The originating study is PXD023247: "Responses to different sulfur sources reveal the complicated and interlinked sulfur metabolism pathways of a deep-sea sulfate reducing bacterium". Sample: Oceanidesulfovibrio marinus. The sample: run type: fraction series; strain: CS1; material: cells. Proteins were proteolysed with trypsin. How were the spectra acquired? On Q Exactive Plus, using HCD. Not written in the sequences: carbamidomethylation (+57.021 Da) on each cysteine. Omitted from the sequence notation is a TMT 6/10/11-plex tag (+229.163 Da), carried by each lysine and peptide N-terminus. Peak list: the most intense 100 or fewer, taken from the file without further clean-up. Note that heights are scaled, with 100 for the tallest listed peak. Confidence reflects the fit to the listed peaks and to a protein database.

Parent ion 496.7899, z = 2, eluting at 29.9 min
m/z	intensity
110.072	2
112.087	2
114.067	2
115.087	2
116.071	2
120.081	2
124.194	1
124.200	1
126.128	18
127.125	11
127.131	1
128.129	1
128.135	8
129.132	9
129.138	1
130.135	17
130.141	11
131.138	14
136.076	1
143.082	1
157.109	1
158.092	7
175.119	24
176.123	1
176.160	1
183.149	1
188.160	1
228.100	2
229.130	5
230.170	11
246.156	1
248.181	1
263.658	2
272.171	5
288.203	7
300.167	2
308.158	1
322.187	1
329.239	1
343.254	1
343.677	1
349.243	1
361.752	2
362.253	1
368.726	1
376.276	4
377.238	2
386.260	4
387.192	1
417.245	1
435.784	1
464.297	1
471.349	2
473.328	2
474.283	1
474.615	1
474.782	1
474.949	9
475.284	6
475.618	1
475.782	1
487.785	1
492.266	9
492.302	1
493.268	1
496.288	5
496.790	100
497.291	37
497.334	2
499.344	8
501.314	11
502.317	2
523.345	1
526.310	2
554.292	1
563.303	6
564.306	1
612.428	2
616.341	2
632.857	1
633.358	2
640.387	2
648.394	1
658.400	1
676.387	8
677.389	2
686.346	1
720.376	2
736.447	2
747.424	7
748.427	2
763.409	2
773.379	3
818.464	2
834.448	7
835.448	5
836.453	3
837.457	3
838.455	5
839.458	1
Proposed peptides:
1) FDALAAR | 99%
Modifications: only the fixed ones | Matched intensity: 71% | Species: Oceanidesulfovibrio marinus | Neutral mass: 991.565 Da
Peaks accounted for: 112.087 -> immonium R-NH3; 120.081 -> immonium F; 126.128 -> reporter ion; 127.125 -> reporter ion; 127.131 -> reporter ion; 128.129 -> reporter ion; 128.135 -> reporter ion; 129.132 -> reporter ion; 129.138 -> reporter ion; 130.135 -> reporter ion; 130.141 -> reporter ion; 131.138 -> reporter ion; 157.109 -> y1-H2O; 158.092 -> y1-NH3; 175.119 -> y1; 176.123 -> y1 13C; 229.130 -> y2-NH3; 230.170 -> intact tag; 246.156 -> y2; 300.167 -> y3-NH3; 349.243 -> a1; 377.238 -> b1; 487.785 -> prec-H2O++; 492.266 -> b2; 493.268 -> b2 13C; 496.790 -> prec++; 497.291 -> prec++ 13C; 501.314 -> y5; 502.317 -> y5 13C; 563.303 -> b3; 564.306 -> b3 13C; 616.341 -> y6; 648.394 -> a4; 676.387 -> b4; 677.389 -> b4 13C; 747.424 -> b5; 748.427 -> b5 13C; 818.464 -> b6